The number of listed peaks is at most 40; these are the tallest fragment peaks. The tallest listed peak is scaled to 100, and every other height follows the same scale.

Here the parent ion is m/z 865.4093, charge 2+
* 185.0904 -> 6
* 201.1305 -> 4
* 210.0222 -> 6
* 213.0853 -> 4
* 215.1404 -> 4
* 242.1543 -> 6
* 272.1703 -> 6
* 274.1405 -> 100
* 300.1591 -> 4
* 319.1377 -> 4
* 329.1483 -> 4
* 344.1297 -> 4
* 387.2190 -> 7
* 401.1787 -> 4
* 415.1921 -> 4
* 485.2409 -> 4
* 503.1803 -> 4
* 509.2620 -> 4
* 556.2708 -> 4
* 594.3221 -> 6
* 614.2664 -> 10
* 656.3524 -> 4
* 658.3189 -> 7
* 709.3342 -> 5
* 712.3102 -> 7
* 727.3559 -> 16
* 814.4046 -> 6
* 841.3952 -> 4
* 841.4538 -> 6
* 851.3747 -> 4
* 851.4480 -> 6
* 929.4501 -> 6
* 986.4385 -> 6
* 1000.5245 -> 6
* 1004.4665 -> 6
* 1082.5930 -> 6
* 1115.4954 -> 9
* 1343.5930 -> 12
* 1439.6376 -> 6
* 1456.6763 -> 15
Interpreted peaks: 274.1405 = y3, 727.3559 = b6, 1456.6763 = b13, 1343.5930 = b12, 614.2664 = b5, 1115.4954 = b10, 387.2190 = y4, 986.4385 = b9, 185.0904 = internal PS, 814.4046 = b7, 1439.6376 = b13-NH3, 485.2409 = b4
Ranked matches:
* DLQQEISDGEVEIPSA | 99%
Modified residues: none
Calculated mass: 1728.8054 Da
Share of listed intensity explained: 58%
Cleavages seen: 8 of 15
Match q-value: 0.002

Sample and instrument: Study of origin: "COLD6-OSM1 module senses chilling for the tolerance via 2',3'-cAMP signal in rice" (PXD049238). Organism of origin: Oryza sativa. The sample: material: seedlings; genotype: COLD6ind-GFP transgenic; treatment: chilling 4 °C; time: 1 h chilling, three-leaf stage; extract: anti-GFP immunoprecipitate. Cleaved with trypsin. The mass spectrometer used for acquisition was TripleTOF 5600.